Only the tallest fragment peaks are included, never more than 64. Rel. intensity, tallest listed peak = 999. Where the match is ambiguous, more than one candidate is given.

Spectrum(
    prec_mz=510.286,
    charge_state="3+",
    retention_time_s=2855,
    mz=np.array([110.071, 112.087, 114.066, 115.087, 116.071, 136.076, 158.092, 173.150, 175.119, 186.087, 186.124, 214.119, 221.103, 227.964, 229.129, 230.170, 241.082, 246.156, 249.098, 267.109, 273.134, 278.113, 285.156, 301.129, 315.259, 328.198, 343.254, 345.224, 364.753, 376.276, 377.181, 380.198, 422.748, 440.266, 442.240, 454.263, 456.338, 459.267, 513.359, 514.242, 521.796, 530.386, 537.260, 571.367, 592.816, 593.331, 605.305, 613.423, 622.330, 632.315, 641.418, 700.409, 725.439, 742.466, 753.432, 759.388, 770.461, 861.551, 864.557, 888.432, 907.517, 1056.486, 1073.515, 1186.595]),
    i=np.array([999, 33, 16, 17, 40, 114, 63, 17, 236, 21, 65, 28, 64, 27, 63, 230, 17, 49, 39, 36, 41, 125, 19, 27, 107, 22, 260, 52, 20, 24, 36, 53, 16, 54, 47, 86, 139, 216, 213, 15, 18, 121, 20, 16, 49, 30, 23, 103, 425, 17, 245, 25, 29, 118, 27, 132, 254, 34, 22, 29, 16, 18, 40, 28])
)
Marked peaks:
- 175.119: y1 +R
- 246.156: y2 +A
- 345.224: y3 +V
- 459.267: y4 +N
- 622.330: y5 +Y
- 759.388: y6 +H
- 380.198: y6²⁺
- 888.432: y7 +E
- 1073.515: y9 +GQ
- 537.260: y9²⁺
- 1186.595: y10 +I
- 343.254: b1 +(+229.16)-I
- 456.338: b2 +I
- 513.359: b3 +G
- 641.418: b4 +Q
- 770.461: b5 +E
- 907.517: b6 +H
- 454.263: b6²⁺
- 592.816: b8²⁺ +YN
- 158.092: y1-NH3
- 229.129: y2-NH3
- 328.198: y3-NH3
- 442.240: y4-NH3
- 605.305: y5-NH3
- 1056.486: y9-NH3
- 753.432: b5-NH3
- 315.259: a1
- 613.423: a4
- 742.466: a5
- 186.087: GQ internal
- 186.124: NV-CO internal
- 214.119: NV internal
- 249.098: EH-H2O internal
- 267.109: EH internal
- 273.134: HY-CO internal
- 278.113: YN internal
- 285.156: NVA internal
- 301.129: HY internal
- 377.181: YNV internal
- 514.242: HYNV internal
- 110.071: immonium H
- 112.087: immonium R-NH3
- 136.076: immonium Y
- 230.170: cleaved tag
Rank 1: (+229.16)-IIGQEHYNVAR (prob. 99%)
Theoretical neutral mass: 1527.8361 Da; Matched intensity: 89%; Cleavages seen: 10 of 10; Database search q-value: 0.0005; Neutral mass: 1527.836 Da

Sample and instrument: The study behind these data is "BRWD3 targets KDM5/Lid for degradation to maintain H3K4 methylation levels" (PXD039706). Species of origin: Drosophila melanogaster. The sample: material: embryos; time: 18-24 h after egg laying; extract: anti-HA immunoprecipitation; mixed conditions: BRWD3-HA IP and Oregon-R control IP, 3 replicates each. Proteolytic enzyme: trypsin. Instrument: Orbitrap Fusion; fragmentation: HCD.